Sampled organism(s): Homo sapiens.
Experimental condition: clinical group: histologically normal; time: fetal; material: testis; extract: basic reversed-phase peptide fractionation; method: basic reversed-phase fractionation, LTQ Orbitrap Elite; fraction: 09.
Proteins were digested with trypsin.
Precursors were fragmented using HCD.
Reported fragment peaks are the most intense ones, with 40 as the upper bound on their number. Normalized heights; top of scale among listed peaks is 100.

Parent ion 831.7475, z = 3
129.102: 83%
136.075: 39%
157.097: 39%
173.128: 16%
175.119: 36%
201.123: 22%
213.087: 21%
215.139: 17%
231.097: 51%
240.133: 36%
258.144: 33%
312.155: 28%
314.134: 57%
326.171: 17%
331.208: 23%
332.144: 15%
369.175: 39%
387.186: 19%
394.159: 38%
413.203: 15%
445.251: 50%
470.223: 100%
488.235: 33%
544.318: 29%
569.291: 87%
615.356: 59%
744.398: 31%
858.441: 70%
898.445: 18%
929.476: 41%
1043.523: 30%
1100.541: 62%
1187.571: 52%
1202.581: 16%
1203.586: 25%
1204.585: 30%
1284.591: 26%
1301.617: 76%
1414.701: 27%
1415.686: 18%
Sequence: [Carbamyl]-LTETVVTEYLNSGNANEAVNGVR
Estimated confidence: 99%
Modified residues: carbamylation on the N-terminus
Theoretical neutral mass: 2492.2143 Da
Mass error: +2.5 ppm
Share of listed intensity explained: 89%
Source protein: Eukaryotic translation initiation factor 4 gamma 2 (EIF4G2, P78344)
Residues: 547-569
Taxon: Homo sapiens
Observed mass: 2492.221 Da
Peak labels: [(175.119, "y_1"), (331.208, "y_3"), (445.251, "y_4"), (544.318, "y_5"), (615.356, "y_6"), (744.398, "y_7"), (858.441, "y_8"), (929.476, "y_9"), (1043.523, "y_10"), (1100.541, "y_11"), (1187.571, "y_12"), (1301.617, "y_13"), (1414.701, "y_14"), (157.097, "b_1"), (258.144, "b_2"), (387.186, "b_3"), (488.235, "b_4"), (1284.591, "y_13-NH3"), (240.133, "b_2-H2O"), (369.175, "b_3-H2O"), (470.223, "b_4-H2O"), (569.291, "b_5-H2O"), (898.445, "b_8-H2O"), (129.102, "a_1"), (173.128, "int. TV-CO"), (201.123, "int. TV"), (213.087, "int. TE-H2O"), (231.097, "int. TE"), (314.134, "int. TET-H2O"), (332.144, "int. TET"), (394.159, "int. TEY"), (136.075, "imm Y")]